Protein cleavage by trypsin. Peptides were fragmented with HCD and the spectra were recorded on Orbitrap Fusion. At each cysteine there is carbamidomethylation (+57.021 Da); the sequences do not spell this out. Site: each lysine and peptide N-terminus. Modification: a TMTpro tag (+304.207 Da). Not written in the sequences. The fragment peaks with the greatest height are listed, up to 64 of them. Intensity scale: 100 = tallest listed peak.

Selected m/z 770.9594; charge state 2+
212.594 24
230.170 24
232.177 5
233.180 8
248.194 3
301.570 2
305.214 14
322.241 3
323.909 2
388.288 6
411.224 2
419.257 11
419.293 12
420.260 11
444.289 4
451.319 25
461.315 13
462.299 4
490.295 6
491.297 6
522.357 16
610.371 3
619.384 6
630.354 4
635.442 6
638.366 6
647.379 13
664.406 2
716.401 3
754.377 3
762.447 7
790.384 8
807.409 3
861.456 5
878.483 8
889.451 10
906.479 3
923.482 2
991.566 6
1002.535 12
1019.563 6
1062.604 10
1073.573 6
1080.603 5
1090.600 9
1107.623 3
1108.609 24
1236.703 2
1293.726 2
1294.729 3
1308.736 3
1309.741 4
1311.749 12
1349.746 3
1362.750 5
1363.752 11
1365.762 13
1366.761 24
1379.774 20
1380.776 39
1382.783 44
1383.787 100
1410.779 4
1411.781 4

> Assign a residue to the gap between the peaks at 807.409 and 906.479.
The spacing comes out at 99.070. That corresponds to valine (V), residue mass 99.068.

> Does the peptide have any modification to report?
No modification to report.

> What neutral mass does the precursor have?
M = (m/z − 1.00728) × 2 = 1539.904 Da.

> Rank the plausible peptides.
1) RGECVLAK [firm]

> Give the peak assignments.
305.214 [intact tag]; 451.319 [y1]; 461.315 [b1]; 522.357 [y2]; 619.384 [a3]; 630.354 [b3-NH3]; 635.442 [y3]; 647.379 [b3]; 762.447 [precursor-NH3^2]; 790.384 [b4-NH3]; 807.409 [b4]; 878.483 [a5]; 889.451 [b5-NH3]; 906.479 [b5]; 991.566 [a6]; 1002.535 [b6-NH3]; 1019.563 [b6]; 1062.604 [a7]; 1073.573 [b7-NH3]; 1080.603 [y7]; 1090.600 [b7]

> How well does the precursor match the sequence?
That is an error of -0.6 ppm, since the calculated m/z is 770.9599.

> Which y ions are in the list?
y1, y2, y3 and y7.

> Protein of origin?
Gephyrin (Gphn, Q03555), residues 498 to 505.

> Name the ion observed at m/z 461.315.
Identity of m/z 461.315: b1 - the first residue (R), charge 1+.